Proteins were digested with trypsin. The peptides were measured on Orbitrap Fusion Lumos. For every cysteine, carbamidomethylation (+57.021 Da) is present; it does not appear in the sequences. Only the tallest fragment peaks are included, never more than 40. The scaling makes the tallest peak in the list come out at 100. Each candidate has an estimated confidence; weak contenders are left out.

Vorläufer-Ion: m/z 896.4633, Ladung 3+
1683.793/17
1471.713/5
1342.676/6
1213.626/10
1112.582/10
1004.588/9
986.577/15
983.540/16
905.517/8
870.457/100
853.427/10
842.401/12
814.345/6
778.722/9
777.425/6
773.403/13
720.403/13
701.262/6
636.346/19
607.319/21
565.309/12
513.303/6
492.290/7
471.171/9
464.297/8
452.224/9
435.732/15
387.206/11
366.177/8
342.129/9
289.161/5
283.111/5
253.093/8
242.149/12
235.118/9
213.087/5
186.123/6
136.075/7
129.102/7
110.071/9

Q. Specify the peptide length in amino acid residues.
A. The peptide has 25 residues.

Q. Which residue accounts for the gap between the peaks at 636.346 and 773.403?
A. A difference of 137.057 is observed; it matches histidine (H), residue mass 137.059.

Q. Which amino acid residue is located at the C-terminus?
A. Arginine, R.

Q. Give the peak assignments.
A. y3 289.16; y4 452.22; y5 565.31; y6 636.35; y7 773.40; y7^2+ 387.21; y8 870.46; y8^2+ 435.73; y9 983.54; y10 1112.58; y11 1213.63; y12 1342.68; y13 1471.71; y15 1683.79; y15^2+ 842.40; b3 242.15; b5 492.29; b6 607.32; b7 720.40; b8 777.43; b9 905.52; b10 1004.59; y8-NH3 853.43; b10-H2O 986.58; a5 464.30; int(GK) 186.12; int(PD) 213.09; int(PH) 235.12; int(HD) 253.09; int(PDE) 342.13; int(LHD) 366.18; int(PDEE) 471.17; int(PDEETE) 701.26; immonium H 110.07; immonium Y 136.08

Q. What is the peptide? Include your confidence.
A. AGLLHDIGKVPDEETELPHALYGGR
Probability correct: 0.99

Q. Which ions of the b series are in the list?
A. b3, b5, b6, b7, b8, b9 and b10.

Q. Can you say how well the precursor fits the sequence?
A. The calculated m/z comes out at 896.4644, for an error of -1.3 ppm.